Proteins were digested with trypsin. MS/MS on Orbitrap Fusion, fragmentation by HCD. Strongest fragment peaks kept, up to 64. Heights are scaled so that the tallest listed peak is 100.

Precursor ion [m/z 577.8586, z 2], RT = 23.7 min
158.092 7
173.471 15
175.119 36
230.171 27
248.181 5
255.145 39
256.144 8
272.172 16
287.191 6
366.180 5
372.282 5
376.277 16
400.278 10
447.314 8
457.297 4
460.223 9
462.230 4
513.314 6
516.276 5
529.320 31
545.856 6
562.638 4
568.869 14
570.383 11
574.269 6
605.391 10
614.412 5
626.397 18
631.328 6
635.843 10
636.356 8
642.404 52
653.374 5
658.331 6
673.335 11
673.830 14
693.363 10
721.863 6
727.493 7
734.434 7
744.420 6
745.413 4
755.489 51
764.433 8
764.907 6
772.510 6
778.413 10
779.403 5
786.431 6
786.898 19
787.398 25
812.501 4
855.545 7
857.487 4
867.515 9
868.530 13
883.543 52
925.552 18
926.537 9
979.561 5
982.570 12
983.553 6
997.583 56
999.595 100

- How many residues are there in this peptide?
  A total of 8 residues.

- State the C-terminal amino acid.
  Arginine, written R.

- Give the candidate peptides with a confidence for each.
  {"(tmt)-GLELLQPR": "secure, 99%"}

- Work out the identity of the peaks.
  y1-17 at 158.092, y1 at 175.119, whole tag at 230.171, y2-17 at 255.145, y2 at 272.172, b1 at 287.191, a2 at 372.282, b2 at 400.278, y4 at 513.314, b3 at 529.320, a4 at 614.412, y5 at 626.397, b4 at 642.404, a5 at 727.493, b5 at 755.489, y7 at 868.530, b6 at 883.543

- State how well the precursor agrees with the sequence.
  The computed m/z is 577.8584; the error is therefore +0.4 ppm.

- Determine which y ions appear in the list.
  y1, y2, y4, y5 and y7.

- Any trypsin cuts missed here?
  Count: 0.